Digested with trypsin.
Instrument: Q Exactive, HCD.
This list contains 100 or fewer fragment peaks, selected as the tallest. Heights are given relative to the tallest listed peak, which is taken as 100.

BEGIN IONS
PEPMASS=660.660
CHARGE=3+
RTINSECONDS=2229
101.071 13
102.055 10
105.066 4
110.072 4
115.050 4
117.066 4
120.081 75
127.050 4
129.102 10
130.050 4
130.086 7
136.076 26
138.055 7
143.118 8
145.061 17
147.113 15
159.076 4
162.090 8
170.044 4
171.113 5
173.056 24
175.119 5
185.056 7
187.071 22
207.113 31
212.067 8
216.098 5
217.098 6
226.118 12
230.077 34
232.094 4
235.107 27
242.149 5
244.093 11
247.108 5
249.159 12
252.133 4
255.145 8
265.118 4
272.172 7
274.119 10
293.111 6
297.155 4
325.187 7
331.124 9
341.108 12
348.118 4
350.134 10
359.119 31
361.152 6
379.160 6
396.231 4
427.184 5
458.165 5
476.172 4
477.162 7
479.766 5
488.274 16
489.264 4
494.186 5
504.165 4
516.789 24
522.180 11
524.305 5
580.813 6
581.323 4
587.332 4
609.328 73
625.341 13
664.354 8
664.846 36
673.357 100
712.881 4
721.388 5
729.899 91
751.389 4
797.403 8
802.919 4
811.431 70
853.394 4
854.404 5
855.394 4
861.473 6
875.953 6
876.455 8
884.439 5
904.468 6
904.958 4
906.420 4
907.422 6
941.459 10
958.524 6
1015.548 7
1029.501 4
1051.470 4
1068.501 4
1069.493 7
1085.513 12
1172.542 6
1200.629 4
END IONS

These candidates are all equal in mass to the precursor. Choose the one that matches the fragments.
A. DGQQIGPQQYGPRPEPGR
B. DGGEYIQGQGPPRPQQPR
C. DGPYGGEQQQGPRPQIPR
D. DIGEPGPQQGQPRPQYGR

Final answer: B, DGGEYIQGQGPPRPQQPR. Per candidate, the matched b and y ions number 4 for A, 16 for B, 4 for C and 1 for D.

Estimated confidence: 0.99
Peak identities:
mz,ion
101.071,immonium Q
102.055,immonium E
115.050,int GG
136.076,immonium Y
145.061,a2
159.076,int GE-CO
173.056,b2
175.119,y1
187.071,int GE
212.067,b3-H2O
226.118,int PQ
230.077,b3
242.149,int IQ
244.093,int GGE
252.133,int GPP
255.145,y2-NH3
265.118,int EY-CO
272.172,y2
293.111,int EY
331.124,a4
341.108,b4-H2O
350.134,int GEY
359.119,b4
479.766,y8-NH3(2+)
488.274,y8(2+)
494.186,a5
516.789,y9(2+)
522.180,b5
580.813,y10(2+)
609.328,y11(2+)
625.341,y5
664.846,y12-NH3(2+)
673.357,y12(2+)
721.388,y13-NH3(2+)
729.899,y13(2+)
802.919,y14-NH3(2+)
811.431,y14(2+)
861.473,y7-NH3
875.953,y15(2+)
876.455,y15(2+) iso1
904.468,y16(2+)
958.524,y8-NH3
1015.548,y9-NH3
1200.629,y11-NH3